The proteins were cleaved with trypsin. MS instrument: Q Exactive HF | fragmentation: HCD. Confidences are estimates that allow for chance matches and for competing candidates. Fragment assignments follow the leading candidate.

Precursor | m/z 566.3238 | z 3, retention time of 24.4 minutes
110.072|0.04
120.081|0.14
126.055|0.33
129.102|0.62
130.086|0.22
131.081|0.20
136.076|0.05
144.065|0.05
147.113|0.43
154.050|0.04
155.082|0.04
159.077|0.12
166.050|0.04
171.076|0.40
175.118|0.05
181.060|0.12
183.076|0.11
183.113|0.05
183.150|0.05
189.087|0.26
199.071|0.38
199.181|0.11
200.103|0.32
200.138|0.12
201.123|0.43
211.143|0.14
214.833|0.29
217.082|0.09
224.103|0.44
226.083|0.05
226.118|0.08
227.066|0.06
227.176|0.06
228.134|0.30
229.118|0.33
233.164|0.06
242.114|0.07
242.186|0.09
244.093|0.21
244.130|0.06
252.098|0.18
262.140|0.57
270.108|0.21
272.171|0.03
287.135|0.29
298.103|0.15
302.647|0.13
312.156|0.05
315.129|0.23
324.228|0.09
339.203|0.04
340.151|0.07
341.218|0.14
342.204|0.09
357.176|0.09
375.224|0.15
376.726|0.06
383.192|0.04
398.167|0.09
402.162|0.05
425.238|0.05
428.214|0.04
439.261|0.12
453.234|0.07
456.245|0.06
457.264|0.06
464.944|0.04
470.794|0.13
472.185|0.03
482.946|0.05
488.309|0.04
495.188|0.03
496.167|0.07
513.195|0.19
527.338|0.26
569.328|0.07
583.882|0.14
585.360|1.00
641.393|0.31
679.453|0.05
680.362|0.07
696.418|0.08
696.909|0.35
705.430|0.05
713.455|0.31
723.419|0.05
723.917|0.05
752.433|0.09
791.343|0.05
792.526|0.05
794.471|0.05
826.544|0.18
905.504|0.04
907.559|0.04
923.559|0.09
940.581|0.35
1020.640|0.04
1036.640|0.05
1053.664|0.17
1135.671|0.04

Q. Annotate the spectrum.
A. y1 +K at 147.113, y2 +D at 262.140, y3 +I at 375.224, y4 +L at 488.309, y5 +P at 585.360, y6 +K at 713.455, y7 +L at 826.544, y8 +N at 940.581, y8++ at 470.794, y9 +L at 1053.664, y9++ at 527.338, y10++ +I at 583.882, y11++ +D at 641.393, y12++ +Q at 705.430, b2 +ES at 217.082, y1-H2O at 129.102, y1-NH3 at 130.086, y2-H2O at 244.130, y8-NH3 at 923.559, y9-NH3 at 1036.640, y12-NH3++ at 696.909, b2-H2O at 199.071, b3-H2O at 270.108, b4-H2O at 398.167, b5-H2O at 513.195, a2 at 189.087, internal-SA-CO at 131.081, internal-SA at 159.077, internal-PL-CO at 183.150, internal-IL-CO at 199.181, internal-AQ at 200.103, internal-LN-CO at 200.138, internal-DI-CO at 201.123, internal-PL at 211.143, internal-IL at 227.176, internal-LN at 228.134, internal-DI at 229.118, internal-LK at 242.186, internal-QD at 244.093, internal-SAQ at 287.135, internal-AQD at 315.129, internal-PLI at 324.228, internal-ILN at 341.218, internal-DIL at 342.204, internal-QDI at 357.176, internal-SAQD at 402.162, internal-AQDI at 428.214, internal-DILN at 456.245

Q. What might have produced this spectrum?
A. ESAQDILNLKPLIDK - 99%

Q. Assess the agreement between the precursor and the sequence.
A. The error is +5.2 ppm relative to the theoretical m/z of 566.3208.

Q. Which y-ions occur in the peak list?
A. y1, y2, y3, y4, y5, y6, y7, y8, y9, y10, y11 and y12.

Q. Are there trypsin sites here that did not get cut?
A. No missed cleavages.

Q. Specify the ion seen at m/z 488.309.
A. m/z 488.309 = y4; the last 4 residues (LIDK), charge 1+.